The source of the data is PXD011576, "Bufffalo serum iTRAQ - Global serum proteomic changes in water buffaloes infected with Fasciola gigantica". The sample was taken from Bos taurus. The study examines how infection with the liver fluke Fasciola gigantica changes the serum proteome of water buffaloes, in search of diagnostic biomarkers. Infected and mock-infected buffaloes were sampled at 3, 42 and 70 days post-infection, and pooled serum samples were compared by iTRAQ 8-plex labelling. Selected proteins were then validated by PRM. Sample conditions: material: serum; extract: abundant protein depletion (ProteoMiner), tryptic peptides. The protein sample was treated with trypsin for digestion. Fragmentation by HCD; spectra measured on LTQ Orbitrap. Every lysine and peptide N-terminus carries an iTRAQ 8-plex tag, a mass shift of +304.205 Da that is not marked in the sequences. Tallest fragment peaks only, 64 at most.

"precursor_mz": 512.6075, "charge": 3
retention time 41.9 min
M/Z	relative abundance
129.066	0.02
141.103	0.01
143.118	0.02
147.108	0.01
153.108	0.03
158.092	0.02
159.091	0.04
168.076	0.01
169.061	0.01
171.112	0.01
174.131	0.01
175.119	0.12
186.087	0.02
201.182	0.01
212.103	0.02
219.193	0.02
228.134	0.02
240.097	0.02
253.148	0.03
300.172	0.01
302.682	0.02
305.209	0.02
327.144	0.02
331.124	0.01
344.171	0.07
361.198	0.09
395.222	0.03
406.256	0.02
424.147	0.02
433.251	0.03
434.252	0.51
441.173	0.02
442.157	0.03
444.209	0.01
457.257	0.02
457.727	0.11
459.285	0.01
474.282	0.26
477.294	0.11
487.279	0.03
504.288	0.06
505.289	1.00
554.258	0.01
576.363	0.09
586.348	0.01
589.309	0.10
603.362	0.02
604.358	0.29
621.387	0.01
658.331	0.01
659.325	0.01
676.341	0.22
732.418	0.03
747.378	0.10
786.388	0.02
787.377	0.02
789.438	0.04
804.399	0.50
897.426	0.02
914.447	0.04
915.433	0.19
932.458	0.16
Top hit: EAVQGASDLWR
Estimated probability: 99%
Alternative assignments: none
Molecular formula: C60[13C]7H106N19[15N]O21
Theoretical neutral mass: 1534.8047 Da
Precursor mass error: -2.6 ppm
Share of listed intensity explained: 89%
Organism: Bos taurus
Measured neutral mass: 1534.801 Da
Ions assigned: int(GA) at 129.066; int(AV-CO) at 143.118; y1-NH3 at 158.092; imm. W at 159.091; int(AV) at 171.112; y1 at 175.119; int(QG) at 186.087; int(VQ) at 228.134; int(LW) at 300.172; int(GASD) at 331.124; y2-NH3 at 344.171; y2 at 361.198; a1 at 406.256; b1 at 434.252; y3-NH3 at 457.257; y8-H2O++ at 457.727; y3 at 474.282; a2 at 477.294; b2-H2O at 487.279; b2 at 505.289; a3 at 576.363; b3-H2O at 586.348; y4 at 589.309; b3 at 604.358; y5-H2O at 658.331; y5 at 676.341; b4 at 732.418; y6 at 747.378; y7-H2O at 786.388; y7-NH3 at 787.377; b5 at 789.438; y7 at 804.399; y8-H2O at 914.447; y8-NH3 at 915.433; y8 at 932.458